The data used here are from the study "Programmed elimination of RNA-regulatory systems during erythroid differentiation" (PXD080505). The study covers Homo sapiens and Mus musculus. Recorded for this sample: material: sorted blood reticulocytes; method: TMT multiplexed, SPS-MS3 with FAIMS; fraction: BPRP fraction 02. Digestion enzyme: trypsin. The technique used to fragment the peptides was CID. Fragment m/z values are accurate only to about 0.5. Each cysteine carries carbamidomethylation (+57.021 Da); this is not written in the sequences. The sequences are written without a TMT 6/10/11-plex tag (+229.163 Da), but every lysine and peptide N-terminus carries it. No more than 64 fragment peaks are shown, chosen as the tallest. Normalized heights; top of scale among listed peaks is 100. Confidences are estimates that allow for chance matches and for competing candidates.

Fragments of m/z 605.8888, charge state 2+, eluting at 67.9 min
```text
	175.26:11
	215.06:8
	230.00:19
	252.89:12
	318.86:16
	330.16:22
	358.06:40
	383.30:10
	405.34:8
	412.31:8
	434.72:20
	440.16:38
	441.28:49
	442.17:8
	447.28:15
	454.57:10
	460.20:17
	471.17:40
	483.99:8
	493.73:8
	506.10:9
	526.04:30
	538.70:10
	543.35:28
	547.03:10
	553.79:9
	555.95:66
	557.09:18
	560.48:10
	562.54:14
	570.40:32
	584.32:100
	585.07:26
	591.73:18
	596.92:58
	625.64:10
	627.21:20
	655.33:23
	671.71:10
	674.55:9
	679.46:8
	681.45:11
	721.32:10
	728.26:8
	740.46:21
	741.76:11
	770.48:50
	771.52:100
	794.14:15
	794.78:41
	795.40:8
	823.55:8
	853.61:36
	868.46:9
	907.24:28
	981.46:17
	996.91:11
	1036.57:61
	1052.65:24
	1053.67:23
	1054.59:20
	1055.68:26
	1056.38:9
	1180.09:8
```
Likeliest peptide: QLLPLLER (99%)
Modified residues: only the fixed ones; Molecular formula: C53[13C]4H100N13[15N]O14; Error: -1.4 ppm; Matched intensity: 29%; Protein's organism: Mus musculus; Observed mass: 1209.763 Da
Explained peaks:
584.32 → b3
1036.57 → b7
596.92 → parent-H2O++
471.17 → b2
358.06 → b1
853.61 → y7
330.16 → a1
740.46 → y6
627.21 → y5
175.26 → y1
681.45 → b4